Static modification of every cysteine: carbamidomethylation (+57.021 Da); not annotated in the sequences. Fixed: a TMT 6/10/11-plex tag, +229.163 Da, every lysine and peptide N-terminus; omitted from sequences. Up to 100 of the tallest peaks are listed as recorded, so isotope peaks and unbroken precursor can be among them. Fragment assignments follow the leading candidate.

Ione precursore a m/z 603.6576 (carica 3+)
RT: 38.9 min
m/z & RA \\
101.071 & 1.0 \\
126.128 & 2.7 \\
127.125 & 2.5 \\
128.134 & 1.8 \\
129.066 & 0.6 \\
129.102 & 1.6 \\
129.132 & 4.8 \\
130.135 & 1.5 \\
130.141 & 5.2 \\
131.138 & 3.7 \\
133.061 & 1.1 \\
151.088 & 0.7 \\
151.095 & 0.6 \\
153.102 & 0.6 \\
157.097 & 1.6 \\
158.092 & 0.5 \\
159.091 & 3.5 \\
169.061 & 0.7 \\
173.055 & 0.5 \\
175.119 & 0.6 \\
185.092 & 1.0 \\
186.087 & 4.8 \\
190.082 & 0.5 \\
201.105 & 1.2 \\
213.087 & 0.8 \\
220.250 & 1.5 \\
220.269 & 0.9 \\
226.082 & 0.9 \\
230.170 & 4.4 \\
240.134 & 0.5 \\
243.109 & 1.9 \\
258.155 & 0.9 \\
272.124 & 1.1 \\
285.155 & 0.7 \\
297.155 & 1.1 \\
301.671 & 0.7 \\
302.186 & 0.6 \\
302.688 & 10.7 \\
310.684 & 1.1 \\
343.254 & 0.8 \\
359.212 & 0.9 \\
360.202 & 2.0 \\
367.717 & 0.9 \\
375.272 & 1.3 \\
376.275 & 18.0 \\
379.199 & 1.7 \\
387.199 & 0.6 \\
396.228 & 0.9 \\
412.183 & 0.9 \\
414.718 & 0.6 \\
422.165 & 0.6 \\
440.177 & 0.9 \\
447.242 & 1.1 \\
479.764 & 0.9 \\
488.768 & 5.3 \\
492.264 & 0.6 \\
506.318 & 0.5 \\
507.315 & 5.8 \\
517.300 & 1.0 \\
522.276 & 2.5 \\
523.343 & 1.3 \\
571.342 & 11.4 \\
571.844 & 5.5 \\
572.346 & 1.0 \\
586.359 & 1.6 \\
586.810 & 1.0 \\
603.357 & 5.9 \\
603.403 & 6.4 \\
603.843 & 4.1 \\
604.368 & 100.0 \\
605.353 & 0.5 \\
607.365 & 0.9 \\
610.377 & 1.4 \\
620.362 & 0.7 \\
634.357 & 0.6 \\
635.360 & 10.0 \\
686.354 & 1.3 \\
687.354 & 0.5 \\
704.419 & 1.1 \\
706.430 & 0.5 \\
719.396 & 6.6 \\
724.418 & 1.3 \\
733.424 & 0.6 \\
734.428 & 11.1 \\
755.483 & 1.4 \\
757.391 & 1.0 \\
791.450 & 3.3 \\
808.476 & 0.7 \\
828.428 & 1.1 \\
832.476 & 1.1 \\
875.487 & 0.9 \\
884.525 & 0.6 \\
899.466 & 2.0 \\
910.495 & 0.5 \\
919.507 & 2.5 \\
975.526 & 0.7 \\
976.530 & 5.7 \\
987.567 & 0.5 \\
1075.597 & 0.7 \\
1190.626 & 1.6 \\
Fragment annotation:
mz,ion
376.275,y1+
523.343,y2+
610.377,y3+
724.418,y4+
910.495,y5+
686.354,b4+
757.391,b5+
828.428,b6+
899.466,b7+
506.318,y2-NH3+
447.242,y5-NH3++
159.091,immonium W
230.170,tag ion
126.128,tag reporter
127.125,tag reporter
128.134,tag reporter
129.132,tag reporter
130.135,tag reporter
130.141,tag reporter
131.138,tag reporter
687.354,b4+ isotope
Top candidate: TPEEAAAWNSFK
Chance of being right: 99%
Modifications: only the fixed ones | Formula: C77[13C]8H127N17[15N]2O24 | Theoretical neutral mass: 1807.9510 Da | Bond coverage: 8 of 11 | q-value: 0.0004 | Measured neutral mass: 1807.951 Da
Apparently also in the isolation window: EYLVGQGVDPM[+15.9949]K (3+, m/z 604.00): b2+ 522.276, y3+ 620.362, b3+ 635.360, b4+ 734.428, b5+ 791.450, b6+ 919.507, b7+ 976.530, b8+ 1075.597, b9+ 1190.626

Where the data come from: This sample is of Oceanidesulfovibrio marinus origin. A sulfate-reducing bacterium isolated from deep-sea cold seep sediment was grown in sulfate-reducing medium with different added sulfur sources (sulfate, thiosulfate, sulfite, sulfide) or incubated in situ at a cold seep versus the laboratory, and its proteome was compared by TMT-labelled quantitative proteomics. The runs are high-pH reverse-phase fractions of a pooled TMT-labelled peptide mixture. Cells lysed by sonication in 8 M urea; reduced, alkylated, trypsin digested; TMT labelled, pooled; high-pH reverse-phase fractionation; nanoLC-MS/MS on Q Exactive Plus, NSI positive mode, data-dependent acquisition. Conditions of this sample: run type: fraction series; strain: CS1; material: cells. Cleaved with trypsin. Acquisition details: instrument Q Exactive Plus, fragmentation HCD.